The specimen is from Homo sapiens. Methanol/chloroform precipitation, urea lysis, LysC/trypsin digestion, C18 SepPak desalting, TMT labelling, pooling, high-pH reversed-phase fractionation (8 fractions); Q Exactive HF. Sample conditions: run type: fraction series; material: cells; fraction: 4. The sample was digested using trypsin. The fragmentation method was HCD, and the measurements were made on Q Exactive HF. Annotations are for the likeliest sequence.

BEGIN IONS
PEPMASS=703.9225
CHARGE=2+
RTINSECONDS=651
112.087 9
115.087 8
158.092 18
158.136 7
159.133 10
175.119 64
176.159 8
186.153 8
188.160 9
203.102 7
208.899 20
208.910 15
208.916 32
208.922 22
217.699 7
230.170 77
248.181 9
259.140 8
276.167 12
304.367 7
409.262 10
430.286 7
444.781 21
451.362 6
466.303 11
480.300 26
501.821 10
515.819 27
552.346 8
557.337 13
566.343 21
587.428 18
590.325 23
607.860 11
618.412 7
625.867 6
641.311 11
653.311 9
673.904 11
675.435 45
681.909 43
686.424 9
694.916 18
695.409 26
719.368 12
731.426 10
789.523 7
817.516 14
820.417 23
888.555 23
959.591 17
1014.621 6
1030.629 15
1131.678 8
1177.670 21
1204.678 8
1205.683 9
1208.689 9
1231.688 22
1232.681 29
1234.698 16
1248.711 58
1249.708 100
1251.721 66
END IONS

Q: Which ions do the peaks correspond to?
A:
175.12 → y1 +R
276.17 → y2 +T
590.33 → y6
719.37 → y7 +E
820.42 → y8 +T
587.43 → b1 +[TMT6plex]-K[TMT6plex]
817.52 → b3 +TE
888.56 → b4 +A
444.78 → b4++
959.59 → b5 +A
480.30 → b5++
1030.63 → b6 +A
515.82 → b6++
1131.68 → b7 +T
566.34 → b7++
158.09 → y1-NH3
259.14 → y2-NH3
557.34 → b7-H2O++
607.86 → b8-H2O++
789.52 → a3
694.92 → prec-H2O++
695.41 → prec-NH3++
112.09 → imm R-NH3
230.17 → whole tag

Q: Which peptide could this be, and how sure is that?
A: [TMT6plex]-K[TMT6plex]TEAAATTR
ID confidence: 99%
Next best: -